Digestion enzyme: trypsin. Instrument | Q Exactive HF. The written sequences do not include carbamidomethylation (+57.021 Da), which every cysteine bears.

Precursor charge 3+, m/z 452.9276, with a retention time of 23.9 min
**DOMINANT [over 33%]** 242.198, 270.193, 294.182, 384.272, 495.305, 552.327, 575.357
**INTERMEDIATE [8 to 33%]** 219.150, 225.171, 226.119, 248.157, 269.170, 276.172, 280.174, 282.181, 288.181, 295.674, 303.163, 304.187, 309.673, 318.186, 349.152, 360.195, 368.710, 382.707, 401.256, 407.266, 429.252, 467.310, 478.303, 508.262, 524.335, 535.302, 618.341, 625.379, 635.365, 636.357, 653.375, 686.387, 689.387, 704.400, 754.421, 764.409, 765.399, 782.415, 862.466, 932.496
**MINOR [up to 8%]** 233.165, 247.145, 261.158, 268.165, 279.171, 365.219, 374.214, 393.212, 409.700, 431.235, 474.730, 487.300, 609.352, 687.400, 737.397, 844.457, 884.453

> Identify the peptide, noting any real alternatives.
RIPQGTEPAIFK
Chance of being right: 0.99

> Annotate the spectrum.
226.119 [int. PQ]; 233.165 [int. IF-CO]; 242.198 [a2]; 248.157 [b4^2]; 261.158 [int. IF]; 270.193 [b2]; 276.172 [y2-H2O]; 282.181 [int. PAI]; 288.181 [y5^2]; 294.182 [y2]; 318.186 [b6-H2O^2]; 382.707 [b7-H2O^2]; 407.266 [y3]; 429.252 [int. PAIF]; 431.235 [b8-H2O^2]; 467.310 [a4]; 478.303 [y4]; 495.305 [b4]; 524.335 [a5]; 535.302 [b5-NH3]; 552.327 [b5]; 575.357 [y5]; 625.379 [a6]; 635.365 [b6-H2O]; 653.375 [b6]; 686.387 [y6-H2O]; 704.400 [y6]; 754.421 [a7]; 764.409 [b7-H2O]; 782.415 [b7]; 844.457 [y8-H2O]; 862.466 [y8]; 932.496 [b9-H2O]

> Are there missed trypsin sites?
n = 1; after R1.

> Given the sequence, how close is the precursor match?
m/z calculated: 452.9260. Resulting error: +3.6 ppm.